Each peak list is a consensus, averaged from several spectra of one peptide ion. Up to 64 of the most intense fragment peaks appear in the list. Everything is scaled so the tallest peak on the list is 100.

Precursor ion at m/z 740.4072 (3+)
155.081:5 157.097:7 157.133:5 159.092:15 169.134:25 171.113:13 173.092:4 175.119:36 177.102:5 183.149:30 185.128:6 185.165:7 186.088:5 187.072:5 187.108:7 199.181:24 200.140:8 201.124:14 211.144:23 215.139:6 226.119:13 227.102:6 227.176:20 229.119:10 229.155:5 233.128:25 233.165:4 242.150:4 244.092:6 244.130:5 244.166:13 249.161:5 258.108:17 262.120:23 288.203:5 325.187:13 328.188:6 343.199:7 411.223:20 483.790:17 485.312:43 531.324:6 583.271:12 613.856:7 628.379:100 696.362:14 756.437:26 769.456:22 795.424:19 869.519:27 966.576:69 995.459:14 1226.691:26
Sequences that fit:
- GDPVDVLVPTPYPLQPGSVIR: firm
Mods: none
Formula: C102H163N25O30
Matched intensity: 56%
Bonds covered: 11 of 20
Protein match: Inorganic pyrophosphatase (ppa, P0A7A9)
Location: 67-87
Protein's organism: Escherichia coli
Stretches of unproven order: G1-V6, P9-T10, P11-Y12, G17-V19
Fragment assignments: {"155.081": "int. PG", "175.119": "y1", "183.149": "int. PL-CO", "187.108": "int. SV", "211.144": "int. PL", "226.119": "int. QP", "242.150": "int. LQ", "244.130": "int. GSV", "288.203": "y2", "328.188": "int. DVL", "411.223": "int. PVDV", "483.790": "y9++", "531.324": "y5", "583.271": "b6", "613.856": "y11++", "628.379": "y6", "696.362": "b7", "756.437": "y7", "795.424": "b8", "869.519": "y8", "966.576": "y9", "1226.691": "y11"}

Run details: Origin (species): Escherichia coli. Fragmentation was done with HCD.